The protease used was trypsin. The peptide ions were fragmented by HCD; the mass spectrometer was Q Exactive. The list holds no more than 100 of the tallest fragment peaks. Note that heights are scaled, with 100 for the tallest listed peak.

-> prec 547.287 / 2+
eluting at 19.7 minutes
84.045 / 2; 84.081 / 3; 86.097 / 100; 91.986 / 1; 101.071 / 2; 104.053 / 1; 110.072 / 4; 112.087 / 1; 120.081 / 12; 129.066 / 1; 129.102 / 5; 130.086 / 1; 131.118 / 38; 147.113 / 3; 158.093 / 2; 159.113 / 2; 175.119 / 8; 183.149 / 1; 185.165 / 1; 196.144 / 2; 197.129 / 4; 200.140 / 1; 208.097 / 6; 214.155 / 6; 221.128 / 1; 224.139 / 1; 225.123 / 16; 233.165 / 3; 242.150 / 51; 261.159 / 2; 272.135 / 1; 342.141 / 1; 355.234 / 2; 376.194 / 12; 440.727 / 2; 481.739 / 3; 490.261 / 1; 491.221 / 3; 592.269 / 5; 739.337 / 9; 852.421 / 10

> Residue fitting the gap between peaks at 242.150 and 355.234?
The separation is 113.084, consistent with leucine or isoleucine (L/I) at residue mass 113.084.

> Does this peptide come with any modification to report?
Nope.

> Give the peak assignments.
175.119	y1
376.194	y3
491.221	y4
592.269	y5
739.337	y6
852.421	y7
242.150	b2
355.234	b3
158.093	y1-NH3
272.135	y2-NH3
481.739	y8-H2O²⁺
224.139	b2-H2O
225.123	b2-NH3
214.155	a2
233.165	internal IF-CO
261.159	internal IF
84.045	Imm-Q-NH3
86.097	Imm-L/I
101.071	Imm-Q
112.087	Imm-R-NH3
120.081	Imm-F

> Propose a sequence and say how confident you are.
LQIFTDSNR, near certain

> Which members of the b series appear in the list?
b2 and b3.